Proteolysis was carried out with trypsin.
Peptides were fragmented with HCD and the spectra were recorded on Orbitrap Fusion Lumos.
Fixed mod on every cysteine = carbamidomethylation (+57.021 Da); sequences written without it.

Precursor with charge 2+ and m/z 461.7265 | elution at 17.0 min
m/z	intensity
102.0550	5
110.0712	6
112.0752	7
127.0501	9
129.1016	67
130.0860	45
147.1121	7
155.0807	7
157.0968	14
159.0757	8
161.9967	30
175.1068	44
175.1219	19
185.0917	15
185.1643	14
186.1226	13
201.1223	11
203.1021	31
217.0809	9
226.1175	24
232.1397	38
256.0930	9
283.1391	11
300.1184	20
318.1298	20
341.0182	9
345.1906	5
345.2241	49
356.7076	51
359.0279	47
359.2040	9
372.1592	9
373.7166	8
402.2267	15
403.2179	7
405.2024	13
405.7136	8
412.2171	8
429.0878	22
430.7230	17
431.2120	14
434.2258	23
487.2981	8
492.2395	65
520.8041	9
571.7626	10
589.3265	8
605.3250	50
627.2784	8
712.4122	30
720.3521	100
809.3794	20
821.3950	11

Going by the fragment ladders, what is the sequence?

Neutral precursor mass: 921.438 Da, from m/z 461.7265 at charge 2+.

y series read C-terminus first; origin at water plus a proton (19.018):
y1 175.1219: +156.1041 = R
y3 405.2024: +230.0805 = a gap that fits E + T (order open)
y4 492.2395: +87.0371 = S
y5 605.3250: +113.0855 = L/I
y6 720.3521: +115.0271 = D
y7 821.3950: +101.0429 = T
What is left from the last y ion to MH+: 101.05 = T

From the N-terminus, the b series, with one proton (1.007) as its origin:
b2 203.1021: +202.0948 = a gap that fits A + M, or T + T (order open)
b3 318.1298: +115.0277 = D
b4 431.2120: +113.0822 = L/I

Sequence with mass gaps: TTDLS[230.0805]R. L is written for L/I.

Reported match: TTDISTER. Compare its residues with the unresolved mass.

Gap 230.0805 -> TE (230.090)
Peptide mass: 921.440 Da (calculated).

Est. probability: 99%
What each peak is:
m/z 102.0550: immonium E
m/z 175.1068: a2
m/z 175.1219: y1
m/z 185.0917: b2-H2O
m/z 203.1021: b2
m/z 300.1184: b3-H2O
m/z 318.1298: b3
m/z 403.2179: a4
m/z 405.2024: y3
m/z 431.2120: b4
m/z 492.2395: y4
m/z 605.3250: y5
m/z 720.3521: y6
m/z 821.3950: y7